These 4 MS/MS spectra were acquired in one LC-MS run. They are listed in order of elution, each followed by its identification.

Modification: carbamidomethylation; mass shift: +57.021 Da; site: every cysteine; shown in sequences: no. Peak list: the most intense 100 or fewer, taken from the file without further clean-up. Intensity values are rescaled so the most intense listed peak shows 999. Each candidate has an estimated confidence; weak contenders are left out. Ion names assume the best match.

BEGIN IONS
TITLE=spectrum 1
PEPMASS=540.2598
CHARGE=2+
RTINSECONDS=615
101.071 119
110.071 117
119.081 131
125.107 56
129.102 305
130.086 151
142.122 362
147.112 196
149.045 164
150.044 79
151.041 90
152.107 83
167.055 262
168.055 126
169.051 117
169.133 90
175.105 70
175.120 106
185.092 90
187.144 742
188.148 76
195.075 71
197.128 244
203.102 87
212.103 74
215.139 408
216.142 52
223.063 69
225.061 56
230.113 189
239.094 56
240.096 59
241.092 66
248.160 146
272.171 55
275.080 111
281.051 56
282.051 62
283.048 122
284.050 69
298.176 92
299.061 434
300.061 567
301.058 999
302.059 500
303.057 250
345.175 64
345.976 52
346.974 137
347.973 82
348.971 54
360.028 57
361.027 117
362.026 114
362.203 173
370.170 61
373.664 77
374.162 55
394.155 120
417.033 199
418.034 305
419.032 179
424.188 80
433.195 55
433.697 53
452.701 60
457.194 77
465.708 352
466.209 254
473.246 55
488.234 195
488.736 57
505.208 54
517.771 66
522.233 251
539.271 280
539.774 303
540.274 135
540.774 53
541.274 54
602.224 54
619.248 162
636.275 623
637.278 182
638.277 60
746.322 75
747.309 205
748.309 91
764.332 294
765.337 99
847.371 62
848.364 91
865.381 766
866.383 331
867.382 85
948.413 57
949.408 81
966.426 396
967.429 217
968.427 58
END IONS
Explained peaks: y1 (147.112) | y2 (248.160) | y3 (362.203) | y4 (522.233) | y5 (636.275) | y6 (764.332) | y7 (865.381) | y7++ (433.195) | y8 (966.426) | b2 (215.139) | y1-H2O (129.102) | y1-NH3 (130.086) | y3-NH3 (345.175) | y4-NH3 (505.208) | y5-NH3 (619.248) | y6-H2O (746.322) | y6-NH3 (747.309) | y6-H2O++ (373.664) | y7-H2O (847.371) | y7-H2O++ (424.188) | y8-H2O (948.413) | y8-NH3 (949.408) | b2-H2O (197.128) | b3-H2O (298.176) | a2 (187.144) | immonium Q (101.071) | a2 isotope (188.148) | b2 isotope (216.142) | y6-H2O++ isotope (374.162) | y7++ isotope (433.697) | y5 isotope (637.278) | y5 2nd isotope (638.277) | y6-NH3 isotope (748.309) | y6 isotope (765.337) | y7 isotope (866.383) | y7 2nd isotope (867.382) | y8 isotope (967.429) | y8 2nd isotope (968.427)
Best match: ITTQNCNTK
Assignment confidence: firm, 99%

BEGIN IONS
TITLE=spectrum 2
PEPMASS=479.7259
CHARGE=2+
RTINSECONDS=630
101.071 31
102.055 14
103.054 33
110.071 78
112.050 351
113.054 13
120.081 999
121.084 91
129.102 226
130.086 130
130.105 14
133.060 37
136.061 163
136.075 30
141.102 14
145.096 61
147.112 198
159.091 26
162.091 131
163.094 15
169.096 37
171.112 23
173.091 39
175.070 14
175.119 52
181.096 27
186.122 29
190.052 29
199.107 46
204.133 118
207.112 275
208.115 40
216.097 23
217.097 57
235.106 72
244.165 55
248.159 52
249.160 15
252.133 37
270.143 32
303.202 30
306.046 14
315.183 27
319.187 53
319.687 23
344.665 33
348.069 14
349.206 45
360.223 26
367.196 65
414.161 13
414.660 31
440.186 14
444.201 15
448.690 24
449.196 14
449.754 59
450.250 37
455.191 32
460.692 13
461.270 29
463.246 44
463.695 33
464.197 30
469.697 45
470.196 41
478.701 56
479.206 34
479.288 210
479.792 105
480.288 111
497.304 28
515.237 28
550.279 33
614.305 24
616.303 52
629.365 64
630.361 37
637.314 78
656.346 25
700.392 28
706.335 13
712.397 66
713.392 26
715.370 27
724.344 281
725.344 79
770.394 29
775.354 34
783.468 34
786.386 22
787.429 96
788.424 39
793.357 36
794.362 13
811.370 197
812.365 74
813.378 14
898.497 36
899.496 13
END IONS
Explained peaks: y1 (147.112) | y2 (248.159) | y3 (349.206) | y4 (463.246) | y5 (550.279) | y6 (637.314) | y7 (724.344) | y8 (811.370) | b2 (235.106) | y1-H2O (129.102) | y1-NH3 (130.086) | y7-H2O (706.335) | y8-H2O (793.357) | b2-H2O (217.097) | a2 (207.112) | SS internal (175.070) | NT internal (216.097) | immonium F (120.081) | immonium F isotope (121.084) | y1-H2O isotope (130.105) | a2 isotope (208.115) | y7 isotope (725.344) | y8-H2O isotope (794.362)
Best match: FSSSSNTTK
Assignment confidence: firm, 99%

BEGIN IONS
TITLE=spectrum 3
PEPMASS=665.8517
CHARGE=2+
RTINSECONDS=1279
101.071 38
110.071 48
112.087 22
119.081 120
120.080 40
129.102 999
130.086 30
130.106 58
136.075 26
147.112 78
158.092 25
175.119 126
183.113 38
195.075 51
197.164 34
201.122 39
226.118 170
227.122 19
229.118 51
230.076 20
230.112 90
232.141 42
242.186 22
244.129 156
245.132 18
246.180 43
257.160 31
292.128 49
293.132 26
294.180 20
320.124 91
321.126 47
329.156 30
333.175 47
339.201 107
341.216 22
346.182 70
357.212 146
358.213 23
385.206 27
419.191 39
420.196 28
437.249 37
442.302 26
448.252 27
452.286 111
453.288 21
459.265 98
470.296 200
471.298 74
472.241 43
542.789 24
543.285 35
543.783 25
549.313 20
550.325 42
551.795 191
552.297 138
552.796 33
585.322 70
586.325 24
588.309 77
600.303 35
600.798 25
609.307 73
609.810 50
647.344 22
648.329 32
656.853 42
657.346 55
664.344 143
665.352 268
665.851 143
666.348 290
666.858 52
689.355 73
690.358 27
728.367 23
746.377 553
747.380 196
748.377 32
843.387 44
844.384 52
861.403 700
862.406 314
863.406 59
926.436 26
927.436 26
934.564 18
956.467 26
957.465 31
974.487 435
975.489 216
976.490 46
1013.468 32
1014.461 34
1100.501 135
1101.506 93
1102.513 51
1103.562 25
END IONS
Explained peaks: y1 (175.119) | y2 (232.141) | y3 (346.182) | y4 (459.265) | y5 (588.309) | y6 (689.355) | y7 (746.377) | y8 (861.403) | y9 (974.487) | y10++ (551.795) | y11++ (609.307) | b2 (229.118) | b3 (357.212) | b4 (470.296) | b5 (585.322) | y1-NH3 (158.092) | y3-NH3 (329.156) | y7-H2O (728.367) | y8-H2O (843.387) | y8-NH3 (844.384) | y9-NH3 (957.465) | y10-H2O++ (542.789) | y10-NH3++ (543.285) | y11-H2O++ (600.303) | b3-H2O (339.201) | b4-H2O (452.286) | a2 (201.122) | a4 (442.302) | parent++ (665.851) | KL internal (242.186) | DK internal (244.129) | DKLD internal (472.241) | immonium R-NH3 (112.087) | DK internal isotope (245.132) | b3 isotope (358.213) | b4-H2O isotope (453.288) | b4 isotope (471.298) | y10-NH3++ isotope (543.783) | y10++ isotope (552.297) | y10++ 2nd isotope (552.796) | b5 isotope (586.325) | y11++ isotope (609.810) | y6 isotope (690.358) | y7 isotope (747.380) | y7 2nd isotope (748.377) | y8 isotope (862.406) | y8 2nd isotope (863.406) | y9 isotope (975.489) | y9 2nd isotope (976.490)
Best match: LDKLDGTEINGR
Assignment confidence: firm, 99%

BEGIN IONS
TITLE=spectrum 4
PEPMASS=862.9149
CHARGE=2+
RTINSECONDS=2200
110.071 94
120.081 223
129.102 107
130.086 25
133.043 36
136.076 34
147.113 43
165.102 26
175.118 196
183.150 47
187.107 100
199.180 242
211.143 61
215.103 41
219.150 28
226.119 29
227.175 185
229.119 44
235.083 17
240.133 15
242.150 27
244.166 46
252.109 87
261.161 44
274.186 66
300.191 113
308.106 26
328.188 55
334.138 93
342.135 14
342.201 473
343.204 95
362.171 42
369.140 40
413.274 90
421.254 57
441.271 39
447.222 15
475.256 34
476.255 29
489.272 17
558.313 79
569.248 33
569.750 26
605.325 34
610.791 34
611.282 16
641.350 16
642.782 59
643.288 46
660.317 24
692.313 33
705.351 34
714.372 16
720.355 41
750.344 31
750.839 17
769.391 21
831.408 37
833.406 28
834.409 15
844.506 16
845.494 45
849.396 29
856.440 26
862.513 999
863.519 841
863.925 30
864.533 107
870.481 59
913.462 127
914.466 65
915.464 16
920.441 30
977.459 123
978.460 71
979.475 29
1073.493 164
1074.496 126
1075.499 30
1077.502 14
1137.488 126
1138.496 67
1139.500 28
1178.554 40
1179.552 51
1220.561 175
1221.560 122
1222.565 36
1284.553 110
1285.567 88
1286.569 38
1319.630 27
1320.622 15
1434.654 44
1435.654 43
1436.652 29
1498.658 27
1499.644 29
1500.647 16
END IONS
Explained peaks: y1 (175.118) | y2 (274.186) | y3 (421.254) | y4 (558.313) | y5 (705.351) | y6 (833.406) | y7 (920.441) | y8 (977.459) | y9 (1137.488) | y9++ (569.248) | y10 (1284.553) | y10++ (642.782) | y11++ (692.313) | y12 (1498.658) | b2 (227.175) | b3 (342.201) | b4 (441.271) | y5-CH4SO (641.350) | y7-CH4SO (856.440) | y8-CH4SO (913.462) | y9-CH4SO (1073.493) | y10-CH4SO (1220.561) | y11-CH4SO (1319.630) | y11-CH4SO++ (660.317) | y12-CH4SO (1434.654) | a2 (199.180) | a4 (413.274) | DV-CO internal (187.107) | DV internal (215.103) | LD internal (229.119) | FC internal (308.106) | LDV internal (328.188) | DVF internal (362.171) | LDVF internal (475.256) | immonium H (110.071) | immonium F (120.081) | immonium C(cam) (133.043) | b3 isotope (343.204) | y9++ isotope (569.750) | y10++ isotope (643.288) | y6 isotope (834.409) | y8-CH4SO isotope (914.466) | y8-CH4SO 2nd isotope (915.464) | y8 isotope (978.460) | y9-CH4SO isotope (1074.496) | y9-CH4SO 2nd isotope (1075.499) | y9 isotope (1138.496) | y9 2nd isotope (1139.500) | y10-CH4SO isotope (1221.560) | y10-CH4SO 2nd isotope (1222.565) | y10 isotope (1285.567) | y10 2nd isotope (1286.569) | y11-CH4SO isotope (1320.622) | y12-CH4SO isotope (1435.654) | y12-CH4SO 2nd isotope (1436.652)
Best match: ILDVFCGSQM[+15.9949]HFVR
Assignment confidence: firm, 99%

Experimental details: The specimen is from Homo sapiens. Sample conditions: run type: fraction series; strain: MHCC97H; material: cells; health: hepatocellular carcinoma; method: Q Exactive, data-dependent LC-MS/MS. Fragmentation used: HCD.